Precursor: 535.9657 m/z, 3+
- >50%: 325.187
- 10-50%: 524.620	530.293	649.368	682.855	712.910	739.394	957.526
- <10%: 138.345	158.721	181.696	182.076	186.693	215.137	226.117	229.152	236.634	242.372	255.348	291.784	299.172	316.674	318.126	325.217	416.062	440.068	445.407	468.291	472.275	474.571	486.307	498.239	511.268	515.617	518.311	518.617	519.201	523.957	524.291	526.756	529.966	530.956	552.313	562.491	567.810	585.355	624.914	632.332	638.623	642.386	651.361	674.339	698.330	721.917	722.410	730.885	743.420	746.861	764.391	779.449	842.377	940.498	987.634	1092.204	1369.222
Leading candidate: KLTELGTVDPKNKY - 0.99
Modified residues: none; Elemental formula: C72H120N18O23; Intensity explained: 68%; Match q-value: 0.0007; Protein: Ras GTPase-activating-like protein IQGAP1 (IQGAP1, P46940); Observed mass: 1604.875 Da; Order not fixed by the main ion series: K11-K13
Fragment ions: 552.31 [y4+]; 649.37 [y5+]; 325.19 [y5++]; 764.39 [y6+]; 511.27 [y9++]; 567.81 [y10++]; 632.33 [y11++]; 682.86 [y12++]; 739.39 [y13++]; 472.28 [b4+]; 585.36 [b5+]; 642.39 [b6+]; 743.42 [b7+]; 957.53 [b9+]; 712.91 [b13++]; 316.67 [y5-NH3++]; 674.34 [y12-NH3++]; 730.89 [y13-NH3++]; 940.50 [b9-NH3+]; 529.97 [prec-H2O+++]; 530.29 [prec-NH3+++]; 215.14 [internal LT]; 468.29 [internal PKNK]

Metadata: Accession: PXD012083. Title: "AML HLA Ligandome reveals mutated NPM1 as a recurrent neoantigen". organism=Homo sapiens. Conditions of this sample: material: peripheral blood mononuclear cells; clinical group: acute myeloid leukemia; extract: HLA-bound peptides (immunoprecipitation). Undigested sample; no protease applied. These are CID spectra.